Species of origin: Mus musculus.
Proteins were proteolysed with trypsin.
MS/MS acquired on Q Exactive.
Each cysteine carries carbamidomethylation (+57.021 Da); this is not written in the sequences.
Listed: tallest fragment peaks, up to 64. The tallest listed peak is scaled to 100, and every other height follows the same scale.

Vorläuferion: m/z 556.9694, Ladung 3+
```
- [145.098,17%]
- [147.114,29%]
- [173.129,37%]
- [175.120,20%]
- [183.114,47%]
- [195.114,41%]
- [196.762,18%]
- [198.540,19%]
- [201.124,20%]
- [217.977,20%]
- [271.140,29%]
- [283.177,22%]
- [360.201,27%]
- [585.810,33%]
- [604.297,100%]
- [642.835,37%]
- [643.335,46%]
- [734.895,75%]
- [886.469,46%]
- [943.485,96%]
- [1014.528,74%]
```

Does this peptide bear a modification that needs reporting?
Yes, list formylation on K6.

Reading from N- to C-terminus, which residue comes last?
Residue: lysine (K).

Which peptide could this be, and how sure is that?
VTAINK[Formyl]AGPGKPSDASK
Match confidence: highly likely

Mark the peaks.
y1 = 147.114, y6 = 604.297, y9 = 886.469, y10 = 943.485, y11 = 1014.528, y12++ = 585.810, y13++ = 642.835, y15++ = 734.895, b2 = 201.124, b2-H2O = 183.114, a2 = 173.129, NK[Formyl] internal = 271.140, PGK internal = 283.177, y13++ iso1 = 643.335

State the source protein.
Titin (Ttn, A2ASS6), residues 21351 to 21367.

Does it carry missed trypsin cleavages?
It has none.

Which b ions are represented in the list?
b2.